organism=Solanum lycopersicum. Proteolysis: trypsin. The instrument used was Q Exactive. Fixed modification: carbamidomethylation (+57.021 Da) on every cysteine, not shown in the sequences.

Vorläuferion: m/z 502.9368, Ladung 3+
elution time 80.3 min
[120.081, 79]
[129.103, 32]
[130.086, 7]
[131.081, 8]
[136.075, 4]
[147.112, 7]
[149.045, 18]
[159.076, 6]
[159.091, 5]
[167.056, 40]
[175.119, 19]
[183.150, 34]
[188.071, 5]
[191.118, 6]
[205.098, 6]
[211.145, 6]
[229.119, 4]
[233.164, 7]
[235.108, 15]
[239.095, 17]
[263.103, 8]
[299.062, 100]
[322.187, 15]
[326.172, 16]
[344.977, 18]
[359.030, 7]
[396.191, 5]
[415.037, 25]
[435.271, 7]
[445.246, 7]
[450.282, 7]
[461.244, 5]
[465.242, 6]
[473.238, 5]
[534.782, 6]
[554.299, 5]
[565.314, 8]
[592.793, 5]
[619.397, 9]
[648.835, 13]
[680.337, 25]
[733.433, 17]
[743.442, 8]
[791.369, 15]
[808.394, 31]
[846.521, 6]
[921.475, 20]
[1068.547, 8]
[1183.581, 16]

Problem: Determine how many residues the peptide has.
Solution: It contains 12 residues.

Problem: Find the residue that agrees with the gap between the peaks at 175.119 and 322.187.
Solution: Between the peaks lies a gap of 147.068, matching phenylalanine (F), for which the residue mass is 147.068.

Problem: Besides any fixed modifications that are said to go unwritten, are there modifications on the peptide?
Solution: Negative.

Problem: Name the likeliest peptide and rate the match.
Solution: IPLDFLQDDKFR - confident, 99%

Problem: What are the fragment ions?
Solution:
F immonium: 120.081
y1: 175.119
a2: 183.150
b2: 211.145
internal LD: 229.119
internal DF-CO: 235.108
internal DF: 263.103
y2: 322.187
internal PLD: 326.172
y6-NH3^2+: 396.191
y3: 450.282
y7^2+: 461.244
y11^3+: 465.242
internal PLDF: 473.238
y8^2+: 534.782
y4: 565.314
y10^2+: 648.835
y5: 680.337
y6-NH3: 791.369
y6: 808.394
y7: 921.475
y8: 1068.547
y9: 1183.581
Likely also present: SALNALLFR/2 at m/z 502.80, with b2 159.076, y3 435.271, y5 619.397, y6 733.433, y7 846.521